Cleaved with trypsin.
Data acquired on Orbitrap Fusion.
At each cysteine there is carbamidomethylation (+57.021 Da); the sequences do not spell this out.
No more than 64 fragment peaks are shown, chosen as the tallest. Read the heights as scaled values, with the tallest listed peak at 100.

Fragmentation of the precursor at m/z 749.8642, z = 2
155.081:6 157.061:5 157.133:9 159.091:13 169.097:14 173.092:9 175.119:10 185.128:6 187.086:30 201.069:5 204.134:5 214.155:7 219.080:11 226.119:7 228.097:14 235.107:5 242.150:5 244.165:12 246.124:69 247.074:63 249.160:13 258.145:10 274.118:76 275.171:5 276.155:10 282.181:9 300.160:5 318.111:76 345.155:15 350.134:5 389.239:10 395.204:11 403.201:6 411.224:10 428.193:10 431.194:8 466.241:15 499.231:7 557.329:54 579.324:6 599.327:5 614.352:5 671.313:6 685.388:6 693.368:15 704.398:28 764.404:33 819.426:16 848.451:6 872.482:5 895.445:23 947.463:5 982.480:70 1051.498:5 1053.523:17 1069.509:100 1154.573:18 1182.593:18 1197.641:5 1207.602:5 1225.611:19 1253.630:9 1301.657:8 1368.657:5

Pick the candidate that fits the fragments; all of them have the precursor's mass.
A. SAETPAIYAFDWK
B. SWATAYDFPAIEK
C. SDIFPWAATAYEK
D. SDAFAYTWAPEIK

The answer is B, SWATAYDFPAIEK. A count of matched b and y ions gives 1 for A, 11 for B, 1 for C and 3 for D.

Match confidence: 0.99
Ion assignments:
276.155: y2
389.239: y3
557.329: y5
704.398: y6
819.426: y7
982.480: y8
1053.523: y9
1154.573: y10
1225.611: y11
274.118: b2
345.155: b3
258.145: y2-18
1207.602: y11-18
428.193: b4-18
499.231: b5-18
246.124: a2
155.081: AT-18 internal
157.133: AI-28 internal
169.097: PA internal
173.092: AT internal
185.128: AI internal
235.107: AY internal
282.181: PAI internal
350.134: AYD internal
411.224: PAIE internal
159.091: imm W
Another precursor seems to contribute: MDALSSMANIAGYR/2 at m/z 750.35, with y1 175.119, b2 247.074, b3 318.111, y3 395.204, b4 431.194, y4 466.241, y5 579.324, y6 693.368, y7 764.404, y8 895.445, y10 1069.509, y11 1182.593, y12 1253.630, y13 1368.657